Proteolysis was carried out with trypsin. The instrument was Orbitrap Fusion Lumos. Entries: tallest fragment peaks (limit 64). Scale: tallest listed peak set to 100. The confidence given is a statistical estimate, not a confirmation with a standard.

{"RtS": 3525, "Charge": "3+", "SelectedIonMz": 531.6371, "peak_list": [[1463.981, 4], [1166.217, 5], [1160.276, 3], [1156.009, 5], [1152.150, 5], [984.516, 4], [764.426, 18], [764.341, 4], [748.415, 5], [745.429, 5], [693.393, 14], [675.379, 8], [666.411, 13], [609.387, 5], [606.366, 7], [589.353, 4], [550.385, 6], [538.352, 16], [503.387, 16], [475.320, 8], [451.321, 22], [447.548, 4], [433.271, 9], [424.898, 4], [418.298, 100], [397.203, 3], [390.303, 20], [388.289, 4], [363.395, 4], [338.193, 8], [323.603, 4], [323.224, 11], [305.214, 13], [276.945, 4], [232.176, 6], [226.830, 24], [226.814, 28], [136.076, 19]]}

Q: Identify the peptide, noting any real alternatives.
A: [+304.2071]-IGMSAYGASK[+304.2071] [99%]

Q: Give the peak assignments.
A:
m/z 136.076: immonium Y
m/z 305.214: intact tag
m/z 390.303: a1
m/z 418.298: b1
m/z 451.321: y1
m/z 475.320: b2
m/z 538.352: y2
m/z 606.366: b3
m/z 609.387: y3
m/z 666.411: y4
m/z 675.379: b4-H2O
m/z 693.393: b4
m/z 764.426: b5
m/z 984.516: b7

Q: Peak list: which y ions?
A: y1, y2, y3 and y4.